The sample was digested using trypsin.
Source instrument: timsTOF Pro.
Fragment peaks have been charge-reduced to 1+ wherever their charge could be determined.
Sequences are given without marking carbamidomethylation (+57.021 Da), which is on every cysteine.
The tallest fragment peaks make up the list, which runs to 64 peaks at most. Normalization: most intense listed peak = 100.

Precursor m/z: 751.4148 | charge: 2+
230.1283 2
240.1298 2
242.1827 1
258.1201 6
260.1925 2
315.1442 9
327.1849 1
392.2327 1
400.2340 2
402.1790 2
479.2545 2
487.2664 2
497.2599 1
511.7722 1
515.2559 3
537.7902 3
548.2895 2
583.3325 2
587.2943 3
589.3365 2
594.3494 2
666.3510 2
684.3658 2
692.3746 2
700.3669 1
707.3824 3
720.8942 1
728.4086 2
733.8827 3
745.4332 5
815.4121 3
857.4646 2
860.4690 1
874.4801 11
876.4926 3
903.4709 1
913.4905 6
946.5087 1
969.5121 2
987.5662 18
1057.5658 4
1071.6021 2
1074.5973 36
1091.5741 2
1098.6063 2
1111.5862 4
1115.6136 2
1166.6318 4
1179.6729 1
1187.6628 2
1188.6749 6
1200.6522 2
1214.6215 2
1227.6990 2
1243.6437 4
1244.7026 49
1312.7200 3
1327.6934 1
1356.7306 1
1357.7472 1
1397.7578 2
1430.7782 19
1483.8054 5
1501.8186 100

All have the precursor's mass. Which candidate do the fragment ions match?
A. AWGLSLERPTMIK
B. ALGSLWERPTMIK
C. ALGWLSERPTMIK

A.

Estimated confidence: 99%
Fragment matches:
| m/z | ion |
|---|---|
| 230.1283 | a2 |
| 258.1201 | b2 |
| 260.1925 | y2 |
| 315.1442 | b3 |
| 487.2664 | a5 |
| 497.2599 | b5-H2O |
| 515.2559 | b5 |
| 589.3365 | y5 |
| 594.3494 | y10++ |
| 707.3824 | y12-NH3++ |
| 728.4086 | y6-NH3 |
| 745.4332 | y6 |
| 857.4646 | y7-NH3 |
| 874.4801 | y7 |
| 913.4905 | b8 |
| 987.5662 | y8 |
| 1057.5658 | y9-NH3 |
| 1074.5973 | y9 |
| 1111.5862 | b10 |
| 1187.6628 | y10 |
| 1227.6990 | y11-NH3 |
| 1244.7026 | y11 |
| 1430.7782 | y12 |
| 1501.8186 | parent |